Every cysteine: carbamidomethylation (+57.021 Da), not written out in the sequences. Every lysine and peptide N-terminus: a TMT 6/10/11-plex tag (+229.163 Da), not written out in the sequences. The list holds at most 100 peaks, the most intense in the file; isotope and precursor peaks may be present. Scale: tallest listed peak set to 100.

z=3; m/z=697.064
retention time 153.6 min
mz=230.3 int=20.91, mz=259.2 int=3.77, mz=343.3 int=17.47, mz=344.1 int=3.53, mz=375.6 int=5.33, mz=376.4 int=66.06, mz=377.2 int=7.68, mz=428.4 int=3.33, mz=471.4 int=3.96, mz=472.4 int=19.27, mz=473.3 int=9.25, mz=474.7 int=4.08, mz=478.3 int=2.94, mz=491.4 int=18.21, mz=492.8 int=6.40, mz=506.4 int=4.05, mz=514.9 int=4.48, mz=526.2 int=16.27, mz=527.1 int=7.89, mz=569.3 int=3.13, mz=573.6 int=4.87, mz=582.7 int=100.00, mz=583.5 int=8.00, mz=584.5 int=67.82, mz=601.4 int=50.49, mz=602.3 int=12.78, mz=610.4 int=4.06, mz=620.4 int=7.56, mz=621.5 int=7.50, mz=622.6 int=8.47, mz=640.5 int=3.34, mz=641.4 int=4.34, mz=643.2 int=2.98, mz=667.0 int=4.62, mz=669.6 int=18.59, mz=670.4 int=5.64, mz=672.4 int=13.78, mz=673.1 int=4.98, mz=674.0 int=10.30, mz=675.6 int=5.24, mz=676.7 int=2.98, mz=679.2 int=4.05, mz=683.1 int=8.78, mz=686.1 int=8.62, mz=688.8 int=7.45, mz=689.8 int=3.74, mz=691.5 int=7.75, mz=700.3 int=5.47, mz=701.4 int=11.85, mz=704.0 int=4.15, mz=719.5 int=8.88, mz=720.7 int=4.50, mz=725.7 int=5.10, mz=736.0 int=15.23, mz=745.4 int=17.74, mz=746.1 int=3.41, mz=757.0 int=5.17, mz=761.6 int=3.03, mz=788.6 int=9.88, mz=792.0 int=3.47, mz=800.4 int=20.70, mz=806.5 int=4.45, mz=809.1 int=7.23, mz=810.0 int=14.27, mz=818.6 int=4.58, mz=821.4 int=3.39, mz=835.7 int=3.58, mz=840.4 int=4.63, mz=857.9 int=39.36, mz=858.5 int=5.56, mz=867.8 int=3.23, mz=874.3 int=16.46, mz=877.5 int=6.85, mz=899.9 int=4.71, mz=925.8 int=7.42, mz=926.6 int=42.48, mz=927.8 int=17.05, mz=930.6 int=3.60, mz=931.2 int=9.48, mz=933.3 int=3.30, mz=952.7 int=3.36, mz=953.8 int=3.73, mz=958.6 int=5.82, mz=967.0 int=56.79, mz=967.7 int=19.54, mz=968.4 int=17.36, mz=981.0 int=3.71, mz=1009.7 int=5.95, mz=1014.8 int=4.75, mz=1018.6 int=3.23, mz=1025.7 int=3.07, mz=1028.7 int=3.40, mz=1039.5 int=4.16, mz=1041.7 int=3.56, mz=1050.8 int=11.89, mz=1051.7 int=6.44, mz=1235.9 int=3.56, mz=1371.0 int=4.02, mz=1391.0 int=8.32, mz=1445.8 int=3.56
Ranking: unknown
Observed mass: 2088.170 Da

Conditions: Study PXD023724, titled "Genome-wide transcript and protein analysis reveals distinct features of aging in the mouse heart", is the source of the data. The biological source of the sample is Mus musculus. For digestion, trypsin was used. Spectra from Orbitrap Fusion, fragmentation method CID. Low-resolution MS/MS; allow 0.5 m/z on fragment masses.